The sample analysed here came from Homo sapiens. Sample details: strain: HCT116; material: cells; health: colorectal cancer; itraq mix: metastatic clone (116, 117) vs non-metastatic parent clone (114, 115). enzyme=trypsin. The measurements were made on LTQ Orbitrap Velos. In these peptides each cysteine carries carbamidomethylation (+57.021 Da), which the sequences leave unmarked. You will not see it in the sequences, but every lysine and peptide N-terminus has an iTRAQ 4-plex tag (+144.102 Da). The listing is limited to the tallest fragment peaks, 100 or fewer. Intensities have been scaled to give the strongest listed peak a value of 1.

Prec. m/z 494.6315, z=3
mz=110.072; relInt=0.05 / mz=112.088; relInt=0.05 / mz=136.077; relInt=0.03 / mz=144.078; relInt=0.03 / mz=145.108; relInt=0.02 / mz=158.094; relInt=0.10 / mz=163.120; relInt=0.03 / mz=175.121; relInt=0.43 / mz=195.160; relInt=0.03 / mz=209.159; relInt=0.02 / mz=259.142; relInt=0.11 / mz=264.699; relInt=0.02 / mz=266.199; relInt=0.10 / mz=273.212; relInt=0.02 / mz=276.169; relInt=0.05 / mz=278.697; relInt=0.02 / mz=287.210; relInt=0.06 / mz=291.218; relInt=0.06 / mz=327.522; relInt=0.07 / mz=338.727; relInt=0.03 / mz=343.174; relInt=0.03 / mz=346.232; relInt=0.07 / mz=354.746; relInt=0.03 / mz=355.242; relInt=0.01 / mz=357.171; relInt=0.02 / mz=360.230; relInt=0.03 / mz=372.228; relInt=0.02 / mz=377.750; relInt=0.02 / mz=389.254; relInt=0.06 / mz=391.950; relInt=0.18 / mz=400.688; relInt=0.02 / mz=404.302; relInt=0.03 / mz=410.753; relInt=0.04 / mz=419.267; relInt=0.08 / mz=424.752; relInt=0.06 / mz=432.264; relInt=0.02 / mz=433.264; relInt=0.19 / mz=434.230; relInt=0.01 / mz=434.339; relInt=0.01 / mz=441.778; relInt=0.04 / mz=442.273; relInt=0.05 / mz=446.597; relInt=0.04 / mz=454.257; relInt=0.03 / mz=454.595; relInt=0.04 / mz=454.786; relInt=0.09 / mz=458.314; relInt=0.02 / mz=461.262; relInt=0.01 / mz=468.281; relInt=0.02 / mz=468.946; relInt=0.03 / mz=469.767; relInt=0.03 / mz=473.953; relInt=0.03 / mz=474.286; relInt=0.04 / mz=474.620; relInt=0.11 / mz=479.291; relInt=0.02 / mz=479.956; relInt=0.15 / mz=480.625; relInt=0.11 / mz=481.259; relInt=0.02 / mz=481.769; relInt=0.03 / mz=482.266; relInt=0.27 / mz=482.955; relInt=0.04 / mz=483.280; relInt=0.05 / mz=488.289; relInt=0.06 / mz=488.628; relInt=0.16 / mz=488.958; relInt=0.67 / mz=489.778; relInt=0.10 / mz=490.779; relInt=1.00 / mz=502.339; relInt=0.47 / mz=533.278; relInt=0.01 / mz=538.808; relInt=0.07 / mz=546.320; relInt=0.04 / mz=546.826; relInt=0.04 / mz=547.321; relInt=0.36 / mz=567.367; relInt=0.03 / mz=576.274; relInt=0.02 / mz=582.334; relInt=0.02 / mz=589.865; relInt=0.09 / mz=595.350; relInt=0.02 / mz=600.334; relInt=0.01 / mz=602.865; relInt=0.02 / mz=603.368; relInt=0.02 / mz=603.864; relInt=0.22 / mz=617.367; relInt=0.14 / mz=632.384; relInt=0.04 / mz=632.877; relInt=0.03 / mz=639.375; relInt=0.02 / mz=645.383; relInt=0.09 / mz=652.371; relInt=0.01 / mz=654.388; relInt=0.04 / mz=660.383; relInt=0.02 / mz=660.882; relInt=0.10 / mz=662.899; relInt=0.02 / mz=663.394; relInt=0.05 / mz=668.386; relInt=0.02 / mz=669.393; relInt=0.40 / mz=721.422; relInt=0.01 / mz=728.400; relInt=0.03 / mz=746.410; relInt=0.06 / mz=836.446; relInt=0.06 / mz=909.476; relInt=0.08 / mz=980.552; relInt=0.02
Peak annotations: 175.12: y1, 276.17: y2, 389.25: y3, 502.34: y4, 617.37: y5, 746.41: y6, 909.48: y7, 209.16: b1(2+), 287.21: b2(2+), 433.26: b4(2+), 980.55: b5, 490.78: b5(2+), 547.32: b6(2+), 603.86: b7(2+), 654.39: b8(2+), 158.09: y1-NH3, 259.14: y2-NH3, 372.23: y3-NH3, 728.40: y6-H2O, 278.70: b2-NH3(2+), 360.23: b3-NH3(2+), 424.75: b4-NH3(2+), 481.77: b5-H2O(2+), 482.27: b5-NH3(2+), 538.81: b6-NH3(2+), 595.35: b7-NH3(2+), 645.38: b8-H2O(2+), 488.63: precursor-H2O(3+), 488.96: precursor-NH3(3+), 112.09: imm. R-NH3, 136.08: imm. Y, 145.11: cleaved tag
Candidate peptides:
- KRYEDLLTR [99%]
Monoisotopic mass: 1480.8605 Da; Mass error: +8.2 ppm; Intensity explained: 60%; Cleavages seen: 8 of 8; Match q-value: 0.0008; Protein match: Growth/differentiation factor 15 (GDF15, Q99988); Position in protein: 58-66; Organism: Homo sapiens; Stretches of unproven order: none